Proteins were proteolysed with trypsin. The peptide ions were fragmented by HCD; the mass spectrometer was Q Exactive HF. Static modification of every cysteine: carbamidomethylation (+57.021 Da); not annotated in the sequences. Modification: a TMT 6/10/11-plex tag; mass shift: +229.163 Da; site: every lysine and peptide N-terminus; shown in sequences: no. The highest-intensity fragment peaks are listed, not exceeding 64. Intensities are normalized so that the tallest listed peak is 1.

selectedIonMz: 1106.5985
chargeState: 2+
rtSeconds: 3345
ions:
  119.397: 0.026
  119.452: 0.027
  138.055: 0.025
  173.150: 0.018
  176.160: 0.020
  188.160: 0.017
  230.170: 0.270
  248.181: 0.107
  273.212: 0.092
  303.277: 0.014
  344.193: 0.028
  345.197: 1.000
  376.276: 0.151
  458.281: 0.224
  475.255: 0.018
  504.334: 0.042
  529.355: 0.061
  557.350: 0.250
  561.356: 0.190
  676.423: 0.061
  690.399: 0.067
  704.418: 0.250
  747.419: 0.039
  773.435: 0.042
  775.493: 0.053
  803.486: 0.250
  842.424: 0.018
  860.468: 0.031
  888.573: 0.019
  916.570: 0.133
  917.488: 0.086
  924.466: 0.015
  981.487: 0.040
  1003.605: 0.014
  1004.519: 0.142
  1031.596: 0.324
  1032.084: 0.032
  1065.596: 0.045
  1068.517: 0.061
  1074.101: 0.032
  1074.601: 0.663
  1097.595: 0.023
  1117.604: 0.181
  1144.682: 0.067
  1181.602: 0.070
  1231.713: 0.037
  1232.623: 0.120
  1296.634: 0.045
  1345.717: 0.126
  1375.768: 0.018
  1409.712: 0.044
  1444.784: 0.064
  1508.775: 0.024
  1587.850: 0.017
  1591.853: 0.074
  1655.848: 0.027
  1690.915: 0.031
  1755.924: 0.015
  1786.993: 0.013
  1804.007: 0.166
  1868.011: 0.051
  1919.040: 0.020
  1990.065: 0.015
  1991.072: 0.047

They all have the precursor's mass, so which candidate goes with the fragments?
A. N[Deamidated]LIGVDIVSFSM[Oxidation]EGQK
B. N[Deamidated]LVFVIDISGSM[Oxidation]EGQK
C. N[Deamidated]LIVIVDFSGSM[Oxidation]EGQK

Best fit: B

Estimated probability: 99%
Interpreted peaks: 376.276 -> y(1); 504.334 -> y(2); 561.356 -> y(3); 690.399 -> y(4); 924.466 -> y(6); 981.487 -> y(7); 1068.517 -> y(8); 1181.602 -> y(9); 1296.634 -> y(10); 1409.712 -> y(11); 1508.775 -> y(12); 1655.848 -> y(13); 1868.011 -> y(15); 345.197 -> b(1); 458.281 -> b(2); 557.350 -> b(3); 704.418 -> b(4); 803.486 -> b(5); 916.570 -> b(6); 1031.596 -> b(7); 1144.682 -> b(8); 1231.713 -> b(9); 1375.768 -> b(11); 773.435 -> y(5)-CH4SO; 860.468 -> y(6)-CH4SO; 917.488 -> y(7)-CH4SO; 1004.519 -> y(8)-CH4SO; 1117.604 -> y(9)-CH4SO; 1345.717 -> y(11)-CH4SO; 1444.784 -> y(12)-CH4SO; 1591.853 -> y(13)-CH4SO; 1690.915 -> y(14)-CH4SO; 1804.007 -> y(15)-CH4SO; 1587.850 -> b(13)-CH4SO; 529.355 -> a(3); 676.423 -> a(4); 775.493 -> a(5); 888.573 -> a(6); 1003.605 -> a(7); 1074.601 -> prec-CH4SO(2+); 1097.595 -> prec-H2O(2+); 475.255 -> int. FVID; 230.170 -> intact tag